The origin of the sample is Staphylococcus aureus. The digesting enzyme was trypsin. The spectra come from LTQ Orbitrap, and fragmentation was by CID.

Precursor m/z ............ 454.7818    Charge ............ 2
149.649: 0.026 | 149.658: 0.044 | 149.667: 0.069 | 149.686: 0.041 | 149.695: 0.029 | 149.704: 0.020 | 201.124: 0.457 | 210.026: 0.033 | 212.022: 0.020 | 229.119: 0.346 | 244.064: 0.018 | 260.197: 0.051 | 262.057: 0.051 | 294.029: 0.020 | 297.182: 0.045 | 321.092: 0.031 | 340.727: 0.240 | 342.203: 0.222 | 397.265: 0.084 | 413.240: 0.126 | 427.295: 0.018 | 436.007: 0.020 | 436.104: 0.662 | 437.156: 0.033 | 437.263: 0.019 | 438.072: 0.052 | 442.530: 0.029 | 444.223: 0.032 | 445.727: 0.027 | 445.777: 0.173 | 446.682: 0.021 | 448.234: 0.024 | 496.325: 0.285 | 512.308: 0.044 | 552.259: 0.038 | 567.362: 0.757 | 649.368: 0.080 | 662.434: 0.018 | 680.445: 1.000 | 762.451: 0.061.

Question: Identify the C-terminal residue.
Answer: It is lysine (K).

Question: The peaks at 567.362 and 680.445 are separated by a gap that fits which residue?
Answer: With a residue mass of 113.084, leucine or isoleucine (L/I) matches the gap of 113.083.

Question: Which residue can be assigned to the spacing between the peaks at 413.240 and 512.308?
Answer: Between the peaks lies a gap of 99.068, matching valine (V), for which the residue mass is 99.068.

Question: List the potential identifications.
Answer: DLLAVHLK, confident, 99%

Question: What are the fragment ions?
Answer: y(6) 680.445, y(5) 567.362, a(2) 201.124, b(2) 229.119, y(4) 496.325, y(6)^2 340.727, b(3) 342.203, precursor-18^2 445.777, b(4) 413.240, y(7)^2 397.265, b(6) 649.368, b(7) 762.451, y(2) 260.197, b(5) 512.308

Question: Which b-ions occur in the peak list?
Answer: b2, b3, b4, b5, b6 and b7.